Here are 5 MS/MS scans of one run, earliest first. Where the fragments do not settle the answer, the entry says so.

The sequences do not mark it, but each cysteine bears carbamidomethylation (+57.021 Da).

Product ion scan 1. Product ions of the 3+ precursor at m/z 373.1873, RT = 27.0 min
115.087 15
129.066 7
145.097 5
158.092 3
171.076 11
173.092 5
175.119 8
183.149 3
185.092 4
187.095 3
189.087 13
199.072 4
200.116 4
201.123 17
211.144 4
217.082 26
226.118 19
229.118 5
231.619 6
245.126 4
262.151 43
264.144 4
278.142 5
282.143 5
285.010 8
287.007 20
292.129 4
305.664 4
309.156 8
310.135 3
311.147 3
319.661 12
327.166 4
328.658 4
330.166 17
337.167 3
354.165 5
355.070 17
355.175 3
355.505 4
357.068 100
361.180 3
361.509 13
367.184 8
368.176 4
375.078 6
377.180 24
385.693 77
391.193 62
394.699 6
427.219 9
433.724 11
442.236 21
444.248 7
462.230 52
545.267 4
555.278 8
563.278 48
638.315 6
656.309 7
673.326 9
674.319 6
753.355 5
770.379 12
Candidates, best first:
1) TDLPQTAESR [confident, 99%]
Chemical formula: C45H76N14O19
Explained peaks:
| m/z | ion |
|---|---|
| 385.693 | y7-H2O++ |
| 391.193 | y3 |
| 462.230 | y4 |
| 563.278 | y5 |
| 262.151 | y2 |
| 217.082 | b2 |
| 442.236 | y8-H2O++ |
| 226.118 | internal-PQ |
| 330.166 | b3 |
| 201.123 | internal-DL-CO |
| 189.087 | a2 |
| 770.379 | y7-H2O |
| 673.326 | y6-H2O |
| 427.219 | b4 |
| 367.184 | prec-H2O+++ |
| 175.119 | y1 |
| 555.278 | b5 |
| 309.156 | internal-PQT-H2O |
| 394.699 | y7++ |
| 638.315 | b6-H2O |
| 231.619 | y4++ |
| 145.097 | internal-TA-CO |
| 282.143 | y5++ |
| 229.118 | internal-DL |
| 173.092 | internal-TA |
| 199.072 | b2-H2O |
| 245.126 | y2-NH3 |
| 545.267 | y5-H2O |
| 327.166 | internal-PQT |
| 211.144 | internal-LP |
| 337.167 | y6-H2O++ |
| 187.095 | y3-H2O++ |
| 183.149 | internal-LP-CO |
| 158.092 | y1-NH3 |

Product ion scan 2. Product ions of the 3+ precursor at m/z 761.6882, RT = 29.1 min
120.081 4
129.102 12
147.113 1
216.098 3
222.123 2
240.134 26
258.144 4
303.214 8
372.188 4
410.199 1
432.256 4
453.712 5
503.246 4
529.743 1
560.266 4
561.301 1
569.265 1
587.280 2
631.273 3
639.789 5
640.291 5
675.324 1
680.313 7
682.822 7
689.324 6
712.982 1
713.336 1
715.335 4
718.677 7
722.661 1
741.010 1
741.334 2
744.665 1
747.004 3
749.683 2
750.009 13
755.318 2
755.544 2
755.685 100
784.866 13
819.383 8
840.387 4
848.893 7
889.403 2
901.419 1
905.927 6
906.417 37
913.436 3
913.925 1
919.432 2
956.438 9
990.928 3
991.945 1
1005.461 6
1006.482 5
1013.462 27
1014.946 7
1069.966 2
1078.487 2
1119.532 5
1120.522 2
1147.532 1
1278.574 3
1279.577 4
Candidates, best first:
1) EKNTNQGFSSANVSEEEERK [confident, 99%]
Chemical formula: C92H147N29O39
Explained peaks:
| m/z | ion |
|---|---|
| 755.685 | prec-H2O+++ |
| 906.417 | y7 |
| 1013.462 | y18++ |
| 240.134 | b2-H2O |
| 784.866 | y14++ |
| 129.102 | y1-H2O |
| 956.438 | y17++ |
| 303.214 | y2 |
| 819.383 | y6 |
| 718.677 | y19+++ |
| 848.893 | y15++ |
| 682.822 | y12++ |
| 680.313 | b13-H2O++ |
| 689.324 | b13++ |
| 905.927 | y16++ |
| 640.291 | b12++ isotope |
| 639.789 | b12++ |
| 453.712 | y7++ |
| 1119.532 | y9 |
| 258.144 | b2 |
| 372.188 | b3 |
| 715.335 | b6 |
| 503.246 | y8++ |
| 560.266 | y9++ |
| 120.081 | immonium F |
| 432.256 | y3 |
| 840.387 | y15-NH3++ |
| 1279.577 | b12 isotope |
| 216.098 | internal-NT |
| 1278.574 | b12 |
| 990.928 | b18++ |
| 631.273 | b12-NH3++ |
| 587.280 | b5 |
| 919.432 | b8 |
| 889.403 | y7-NH3 |
| 410.199 | y6++ |
| 561.301 | y4 |
| 147.113 | y1 |
| 901.419 | b8-H2O |
| 569.265 | b5-H2O |

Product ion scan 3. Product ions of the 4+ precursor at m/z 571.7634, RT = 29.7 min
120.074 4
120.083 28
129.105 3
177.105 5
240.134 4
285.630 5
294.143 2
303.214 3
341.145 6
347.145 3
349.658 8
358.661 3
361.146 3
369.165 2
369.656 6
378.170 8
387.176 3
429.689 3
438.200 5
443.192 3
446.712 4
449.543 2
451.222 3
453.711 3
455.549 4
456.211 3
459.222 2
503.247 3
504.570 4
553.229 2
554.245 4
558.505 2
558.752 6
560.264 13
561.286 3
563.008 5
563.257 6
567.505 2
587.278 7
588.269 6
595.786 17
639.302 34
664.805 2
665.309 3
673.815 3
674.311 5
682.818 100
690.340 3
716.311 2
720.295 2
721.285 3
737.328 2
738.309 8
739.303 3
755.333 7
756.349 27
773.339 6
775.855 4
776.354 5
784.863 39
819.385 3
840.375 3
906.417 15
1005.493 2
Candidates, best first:
1) EKN(deam)TNQGFSSANVSEEEERK [tentative, 45%]
2) EKNTNQ(deam)GFSSANVSEEEERK [tentative, 40%]
3) EKNTN(deam)QGFSSANVSEEEERK [doubtful, 15%]
Explained peaks (top candidate):
| m/z | ion |
|---|---|
| 682.818 | y12++ |
| 784.863 | y14++ |
| 639.302 | y11++ |
| 120.083 | immonium F |
| 756.349 | y13++ |
| 595.786 | y10++ |
| 906.417 | y7 |
| 560.264 | y9++ |
| 378.170 | b7-H2O++ |
| 349.658 | b6-H2O++ |
| 587.278 | y10-NH3++ |
| 755.333 | b7-H2O |
| 773.339 | b7 |
| 588.269 | b5 |
| 285.630 | b5-H2O++ |
| 674.311 | y12-NH3++ |
| 776.354 | y14-NH3++ |
| 240.134 | b2-H2O |
| 775.855 | y14-H2O++ |
| 455.549 | y12+++ |
| 504.570 | y13+++ |
| 840.375 | y15-NH3++ |
| 690.340 | y5 |
| 673.815 | y12-H2O++ |
| 303.214 | y2 |
| 456.211 | b4-H2O |
| 819.385 | y6 |
| 453.711 | y7++ |
| 503.247 | y8++ |
| 387.176 | b7++ |
| 358.661 | b6++ |
| 459.222 | internal-KN(deam)TN |
| 1005.493 | y8 |
| 716.311 | b6 |
| 567.505 | prec-NH3++++ |

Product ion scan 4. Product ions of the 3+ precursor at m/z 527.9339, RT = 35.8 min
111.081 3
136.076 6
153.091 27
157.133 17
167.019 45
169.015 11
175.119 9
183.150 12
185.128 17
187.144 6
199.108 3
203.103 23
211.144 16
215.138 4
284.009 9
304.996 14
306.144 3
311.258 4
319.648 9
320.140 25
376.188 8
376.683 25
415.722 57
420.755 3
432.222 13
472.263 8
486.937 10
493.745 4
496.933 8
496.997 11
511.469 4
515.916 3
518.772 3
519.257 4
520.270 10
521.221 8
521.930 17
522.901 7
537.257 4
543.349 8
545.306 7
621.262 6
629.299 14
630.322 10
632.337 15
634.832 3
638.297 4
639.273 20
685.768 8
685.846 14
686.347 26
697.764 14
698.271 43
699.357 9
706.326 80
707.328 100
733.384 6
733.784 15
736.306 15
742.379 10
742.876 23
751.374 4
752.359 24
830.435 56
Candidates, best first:
1) PSQ(deam)TSHLPTSLAADR [confident, 99%]
Chemical formula: C66H108N20O25
Explained peaks:
| m/z | ion |
|---|---|
| 415.722 | y8++ |
| 830.435 | y8 |
| 320.140 | b6++ |
| 376.683 | b7++ |
| 752.359 | b7 |
| 742.876 | y14++ |
| 639.273 | b6 |
| 521.930 | prec-H2O+++ |
| 632.337 | y6 |
| 432.222 | y4 |
| 699.357 | y13++ |
| 175.119 | y1 |
| 472.263 | y9++ |
| 545.306 | y5 |
| 733.384 | y7 |
| 621.262 | b6-H2O |
| 634.832 | y12++ |

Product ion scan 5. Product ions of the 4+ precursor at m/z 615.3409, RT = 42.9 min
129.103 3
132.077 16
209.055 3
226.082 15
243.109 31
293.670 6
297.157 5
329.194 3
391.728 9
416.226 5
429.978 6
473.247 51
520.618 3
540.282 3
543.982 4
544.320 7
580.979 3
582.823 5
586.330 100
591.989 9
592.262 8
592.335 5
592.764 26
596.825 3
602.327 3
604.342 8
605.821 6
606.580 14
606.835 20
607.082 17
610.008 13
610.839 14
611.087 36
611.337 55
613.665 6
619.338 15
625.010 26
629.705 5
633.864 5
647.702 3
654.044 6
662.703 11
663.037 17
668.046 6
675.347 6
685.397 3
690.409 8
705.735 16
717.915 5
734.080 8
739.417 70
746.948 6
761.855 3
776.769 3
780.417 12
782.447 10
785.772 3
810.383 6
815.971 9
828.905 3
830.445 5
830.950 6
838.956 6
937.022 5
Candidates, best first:
1) NQTLDEKHLLLKENPVLGSGPR [confident, 99%]
Chemical formula: C107H180N32O34
Explained peaks:
| m/z | ion |
|---|---|
| 586.330 | y6 |
| 739.417 | y20+++ |
| 611.337 | prec-NH3++++ isotope |
| 473.247 | y5 |
| 611.087 | prec-NH3++++ |
| 243.109 | b2 |
| 625.010 | b16+++ |
| 663.037 | b17+++ isotope |
| 705.735 | y19+++ |
| 226.082 | b2-NH3 |
| 610.839 | prec-H2O++++ |
| 662.703 | b17+++ |
| 782.447 | y8 |
| 391.728 | y8++ |
| 591.989 | b15+++ |
| 690.409 | y13++ |
| 544.320 | y15+++ isotope |
| 293.670 | y6++ |
| 746.948 | y14++ |
| 838.956 | b14++ |
| 668.046 | y18+++ |
| 830.950 | b14-NH3++ isotope |
| 633.864 | y12++ |
| 416.226 | y4 |
| 830.445 | b14-NH3++ |
| 937.022 | b16++ |
| 629.705 | y17+++ |
| 543.982 | y15+++ |
| 596.825 | b10++ |
| 685.397 | y7 |
| 540.282 | b9++ |
| 329.194 | y3 |

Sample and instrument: In terms of species, the sample is from Homo sapiens. Digestion enzyme: trypsin. Peptide fragmentation: HCD.